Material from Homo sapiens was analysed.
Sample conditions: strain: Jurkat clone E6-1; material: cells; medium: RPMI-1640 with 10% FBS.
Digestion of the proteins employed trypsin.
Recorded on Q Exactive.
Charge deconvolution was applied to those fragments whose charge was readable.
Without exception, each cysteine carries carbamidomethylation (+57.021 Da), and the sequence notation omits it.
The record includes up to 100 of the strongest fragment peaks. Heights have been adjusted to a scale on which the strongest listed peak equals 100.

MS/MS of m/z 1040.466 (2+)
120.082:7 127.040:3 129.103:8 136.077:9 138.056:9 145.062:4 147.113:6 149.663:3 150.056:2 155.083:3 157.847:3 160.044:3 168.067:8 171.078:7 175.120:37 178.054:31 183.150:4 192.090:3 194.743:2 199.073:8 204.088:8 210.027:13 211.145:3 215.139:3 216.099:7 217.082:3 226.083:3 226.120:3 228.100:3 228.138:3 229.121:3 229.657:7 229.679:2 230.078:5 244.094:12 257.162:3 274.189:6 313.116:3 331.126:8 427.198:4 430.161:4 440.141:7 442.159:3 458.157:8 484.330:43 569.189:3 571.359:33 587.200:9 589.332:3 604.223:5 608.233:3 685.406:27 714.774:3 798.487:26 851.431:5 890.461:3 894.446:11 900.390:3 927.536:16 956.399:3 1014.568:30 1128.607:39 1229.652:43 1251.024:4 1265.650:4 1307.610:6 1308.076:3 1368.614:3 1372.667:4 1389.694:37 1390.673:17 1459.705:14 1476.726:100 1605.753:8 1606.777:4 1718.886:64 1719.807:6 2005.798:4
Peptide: GSTDNESCTNSELNSPLVR
Match confidence: 99%
Competing matches: none
Modified residues: only the fixed ones
Formula: C81H134N26O36S
Intensity explained: 64%
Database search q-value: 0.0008
Protein match: Dual E2 ubiquitin-conjugating enzyme/E3 ubiquitin-protein ligase BIRC6 (BIRC6, Q9NR09)
Position in protein: 606-624
Residues the ladder does not order: G1-S2, T3-D4, P16-L17
Ion assignments: b2 (145.062), y1 (175.120), int PL-28 (183.150), int TD-18 (199.073), int PL (211.145), int TN (216.099), int TD (217.082), int NE-18 (226.083), b3-18 (228.100), int LN (228.138), int DN (230.078), int NE (244.094), y2-17 (257.162), y2 (274.189), int TDN-18 (313.116), int TDN (331.126), b5-17 (458.157), y4 (484.330), y5 (571.359), b6-17 (587.200), b6 (604.223), y6 (685.406), y7 (798.487), y8 (927.536), y9 (1014.568), y10 (1128.607), y11 (1229.652), y12-17 (1372.667), y12 (1389.694), y13-17 (1459.705), y13 (1476.726), y14 (1605.753), y15 (1719.807)